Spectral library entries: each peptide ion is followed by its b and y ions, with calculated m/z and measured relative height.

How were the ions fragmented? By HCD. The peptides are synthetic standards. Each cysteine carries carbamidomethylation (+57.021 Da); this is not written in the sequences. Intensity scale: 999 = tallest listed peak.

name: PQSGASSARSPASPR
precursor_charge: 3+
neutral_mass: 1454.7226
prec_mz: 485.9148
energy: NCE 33
productMz: [175.1190,226.1186,264.1505,272.1717,313.1506,359.2037,370.1721,385.7170,421.2356,430.2408,464.7516,508.2676,527.2936,543.7861,572.2969,592.7864,614.3256,615.8129,641.3127,679.8422]
relInt: [13,143,5,14,25,5,2,3,12,4,18,56,29,22,149,6,28,999,3,537]
ion: ["y1","b2","y5^2+","y2","b3","y3","b4","y7^2+","y8^2+","y4","y9^2+","y10^2+","y5","y11^2+","y12^2+","b13^2+","y6","y13^2+","b14^2+","y14^2+"]

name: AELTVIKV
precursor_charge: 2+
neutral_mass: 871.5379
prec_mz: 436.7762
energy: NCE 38
productMz: [118.0863,201.0870,246.1812,314.1711,359.2653,415.2187,458.3337,559.3813,672.4655,801.5081]
relInt: [59,945,999,43,344,26,107,170,67,8]
ion: ["y1","b2","y2","b3","y3","b4","y4","y5","y6","y7"]

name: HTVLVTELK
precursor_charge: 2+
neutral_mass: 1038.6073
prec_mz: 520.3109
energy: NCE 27
productMz: [147.1128,239.1139,260.1969,338.1823,389.2395,451.2664,490.2871,550.3348,589.3555,651.3824,702.4396,780.4250,801.5081,893.5091,902.5557]
relInt: [422,891,863,144,61,162,168,202,142,90,311,513,999,188,885]
ion: ["y1","b2","y2","b3","y3","b4","y4","b5","y5","b6","y6","b7","y7","b8","y8"]

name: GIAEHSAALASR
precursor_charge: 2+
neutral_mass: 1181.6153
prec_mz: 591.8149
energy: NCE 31
productMz: [171.1128,175.1190,242.1499,262.1510,298.1454,333.1881,371.1925,406.7223,446.2722,471.2436,506.7621,508.2514,517.3093,563.3042,588.3464,595.2834,666.3206,675.3784,737.3577,812.4373,850.4418,921.4789,941.4799,1012.5170]
relInt: [245,75,236,49,8,94,32,655,95,135,462,172,186,60,392,82,36,999,50,586,33,32,207,256]
ion: ["b2","y1","b3","y2","b6^2+","y3","b4","y8^2+","y4","y9^2+","y10^2+","b5","y5","y11^2+","y6","b6","b7","y7","b8","y8","b9","b10","y9","y10"]

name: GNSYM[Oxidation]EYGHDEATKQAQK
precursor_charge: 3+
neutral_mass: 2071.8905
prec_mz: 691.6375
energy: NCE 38
productMz: [147.1128,172.0717,259.1037,275.1714,346.2085,474.2671,578.2913,602.3621,606.8020,688.3337,703.4097,752.8550,774.4468,826.3727,903.4894,1018.5164,1212.5967]
relInt: [443,999,317,176,567,397,382,230,291,293,180,146,290,228,172,515,210]
ion: ["y1","b2","b3","y2","y3","y4","y10^2+","y5","y11^2+","y12^2+","y6","y13^2+","y7","y14^2+","y8","y9","y11"]

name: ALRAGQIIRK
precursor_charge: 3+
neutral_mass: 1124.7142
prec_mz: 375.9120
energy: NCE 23
productMz: [147.1128,185.1284,206.6370,208.6526,235.1477,265.1947,299.1770,303.2139,329.2239,341.2296,393.2532,412.2610,412.2667,416.2980,469.2881,471.3038,490.3116,527.8458,529.3820,597.3467,657.4406,710.4308,714.4621]
relInt: [94,70,27,70,65,140,186,151,44,52,46,51,51,999,190,485,192,516,641,868,50,119,42]
ion: ["y1","b2","b4^2+","y3^2+","b5^2+","y4^2+","b6^2+","y2","y5^2+","b3","y7^2+","b8^2+","b4","y3","b5","y8^2+","b9^2+","y9^2+","y4","b6","y5","b7","y6"]

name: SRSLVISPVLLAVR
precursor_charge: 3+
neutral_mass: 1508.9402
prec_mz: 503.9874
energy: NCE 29
productMz: [175.1190,229.6579,244.1404,272.1661,274.1874,286.2000,328.7081,331.1725,335.7342,345.2245,372.2242,384.2605,420.7505,427.7766,444.2565,458.3085,470.2847,526.8268,543.3250,571.3926,583.3688,656.4090,670.4610,743.4410,767.5138,840.4938,854.5458,939.5622,967.6299,1052.6462]
relInt: [83,22,6,19,86,52,30,8,10,416,186,985,204,208,97,719,63,40,614,999,7,502,268,580,637,6,172,185,17,48]
ion: ["y1","y4^2+","b2","b5^2+","y2","y5^2+","b6^2+","b3","y6^2+","y3","b7^2+","y7^2+","b8^2+","y8^2+","b4","y4","b9^2+","b10^2+","b5","y5","b11^2+","b6","y6","b7","y7","b8","y8","b9","y9","b10"]

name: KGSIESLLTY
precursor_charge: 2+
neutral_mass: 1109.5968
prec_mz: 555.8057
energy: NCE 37
productMz: [182.0812,186.1237,273.1557,283.1288,386.2398,465.2687,515.2824,602.3144,715.3985,828.4825,929.5302]
relInt: [999,22,34,660,80,31,129,271,737,409,78]
ion: ["y1","b2","b3","y2","b4","b9^2+","b5","b6","b7","b8","b9"]

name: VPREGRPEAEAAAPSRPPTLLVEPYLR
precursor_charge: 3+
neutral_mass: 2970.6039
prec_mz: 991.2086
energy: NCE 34
productMz: [175.1190,353.2296,482.2722,548.3191,561.2885,649.3793,667.8442,695.3947,759.8866,837.9371,886.4636,1026.0679,1139.1155,1148.1321,1212.6533,1245.6768,1297.7515]
relInt: [619,120,143,999,116,181,97,109,78,473,110,242,230,122,430,146,532]
ion: ["y1","b3","b4","y4","b10^2+","y11^2+","b13^2+","b6","b15^2+","b16^2+","b17^2+","y19^2+","y21^2+","b22^2+","b23^2+","y23^2+","y11"]